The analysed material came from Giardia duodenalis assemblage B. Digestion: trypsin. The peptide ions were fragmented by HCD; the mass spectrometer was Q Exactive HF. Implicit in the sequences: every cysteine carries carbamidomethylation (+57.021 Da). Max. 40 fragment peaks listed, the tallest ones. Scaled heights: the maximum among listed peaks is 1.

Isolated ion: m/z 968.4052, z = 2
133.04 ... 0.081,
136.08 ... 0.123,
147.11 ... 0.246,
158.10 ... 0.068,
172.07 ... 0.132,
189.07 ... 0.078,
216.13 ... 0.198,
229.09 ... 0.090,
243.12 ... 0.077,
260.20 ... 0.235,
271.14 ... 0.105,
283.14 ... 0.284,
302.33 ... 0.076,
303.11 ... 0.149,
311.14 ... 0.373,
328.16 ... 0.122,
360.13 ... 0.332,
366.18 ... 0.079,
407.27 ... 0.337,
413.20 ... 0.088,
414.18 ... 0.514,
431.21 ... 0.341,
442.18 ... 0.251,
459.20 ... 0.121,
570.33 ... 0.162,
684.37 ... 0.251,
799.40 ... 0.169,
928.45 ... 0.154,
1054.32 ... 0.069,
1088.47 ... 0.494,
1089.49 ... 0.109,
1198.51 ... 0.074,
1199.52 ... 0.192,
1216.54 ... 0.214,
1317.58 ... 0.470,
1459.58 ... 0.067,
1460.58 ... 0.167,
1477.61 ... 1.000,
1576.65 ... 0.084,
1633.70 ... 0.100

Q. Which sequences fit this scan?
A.
1. MGNGVCTQCEDNYFLK (confidence 0.99)

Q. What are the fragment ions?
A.
133.04: immonium C(cam)
136.08: immonium Y
147.11: y1
172.07: internal GN
189.07: b2
229.09: internal GNG
260.20: y2
271.14: internal NGV
303.11: b3
328.16: internal GNGV
360.13: b4
407.27: y3
431.21: a5
442.18: b5-NH3
459.20: b5
570.33: y4
684.37: y5
799.40: y6
1088.47: y8
1216.54: y9
1317.58: y10
1460.58: y11-NH3
1477.61: y11
1633.70: y13